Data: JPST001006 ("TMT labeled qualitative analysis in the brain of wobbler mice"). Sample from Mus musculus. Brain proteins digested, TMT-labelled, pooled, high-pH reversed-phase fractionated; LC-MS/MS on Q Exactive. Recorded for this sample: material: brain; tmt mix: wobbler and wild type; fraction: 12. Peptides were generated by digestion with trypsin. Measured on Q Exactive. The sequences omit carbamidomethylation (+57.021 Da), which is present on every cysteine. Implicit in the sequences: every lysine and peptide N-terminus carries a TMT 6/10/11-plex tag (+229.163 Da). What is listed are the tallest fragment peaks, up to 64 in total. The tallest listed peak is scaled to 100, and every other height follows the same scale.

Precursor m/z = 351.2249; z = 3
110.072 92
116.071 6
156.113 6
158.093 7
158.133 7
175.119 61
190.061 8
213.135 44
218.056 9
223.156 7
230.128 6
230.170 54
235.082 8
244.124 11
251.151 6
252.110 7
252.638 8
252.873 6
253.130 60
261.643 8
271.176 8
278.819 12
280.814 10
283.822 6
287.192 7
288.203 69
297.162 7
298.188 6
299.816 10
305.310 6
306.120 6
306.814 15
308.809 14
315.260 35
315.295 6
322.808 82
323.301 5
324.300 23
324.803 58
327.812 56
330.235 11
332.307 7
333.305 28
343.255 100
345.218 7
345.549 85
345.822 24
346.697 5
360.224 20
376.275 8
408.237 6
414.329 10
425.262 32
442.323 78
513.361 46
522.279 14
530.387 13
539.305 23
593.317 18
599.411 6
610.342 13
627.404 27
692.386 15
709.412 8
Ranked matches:
- IVANHIR (confident, 99%)
PTMs: only the fixed ones; Theoretical neutral mass: 1050.6501 Da; Source protein: Dynamin-3 (Dnm3, Q8BZ98); Organism: Mus musculus
Interpreted peaks:
- imm H, 110.072
- y1-NH3, 158.093
- y1, 175.119
- y3++, 213.135
- internal HI-CO, 223.156
- intact tag, 230.170
- internal HI, 251.151
- internal NH, 252.110
- y4-NH3++, 261.643
- y2-NH3, 271.176
- y2, 288.203
- y5-NH3++, 297.162
- a1, 315.260
- b1, 343.255
- p-H2O+++, 345.218
- p-NH3+++, 345.549
- y6-NH3++, 346.697
- y3-NH3, 408.237
- a2, 414.329
- y3, 425.262
- b2, 442.323
- b3, 513.361
- y4-NH3, 522.279
- y4, 539.305
- y5-NH3, 593.317
- a4, 599.411
- y5, 610.342
- b4, 627.404
- y6-NH3, 692.386
- y6, 709.412